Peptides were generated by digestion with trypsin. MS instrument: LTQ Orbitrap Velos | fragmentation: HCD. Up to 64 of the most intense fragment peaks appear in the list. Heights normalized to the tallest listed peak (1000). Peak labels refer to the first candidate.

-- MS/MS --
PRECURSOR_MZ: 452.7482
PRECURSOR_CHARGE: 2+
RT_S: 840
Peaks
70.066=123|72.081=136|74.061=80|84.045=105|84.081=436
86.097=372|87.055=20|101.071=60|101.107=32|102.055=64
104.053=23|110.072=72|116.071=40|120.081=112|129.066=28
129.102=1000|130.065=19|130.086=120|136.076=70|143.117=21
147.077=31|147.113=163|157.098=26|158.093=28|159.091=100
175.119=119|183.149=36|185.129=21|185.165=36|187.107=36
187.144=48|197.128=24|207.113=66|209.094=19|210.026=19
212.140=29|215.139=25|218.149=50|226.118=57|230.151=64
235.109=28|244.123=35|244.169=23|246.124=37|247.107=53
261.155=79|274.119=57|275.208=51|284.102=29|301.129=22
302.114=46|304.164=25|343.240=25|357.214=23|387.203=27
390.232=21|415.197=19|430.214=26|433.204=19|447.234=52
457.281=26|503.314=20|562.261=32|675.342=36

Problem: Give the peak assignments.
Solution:
147.113,y1
261.155,y2
447.234,y3
562.261,y4
675.342,y5
230.151,b2
129.102,y1-H2O
130.086,y1-NH3
212.140,b2-H2O
74.061,a1
357.214,internal KID
415.197,internal IDW
84.081,imm. K-NH3
86.097,imm. L/I
87.055,imm. N
101.107,imm. K
159.091,imm. W

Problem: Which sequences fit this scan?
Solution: TKIDWNK
Estimated probability: 0.99

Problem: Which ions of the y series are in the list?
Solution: y1, y2, y3, y4 and y5.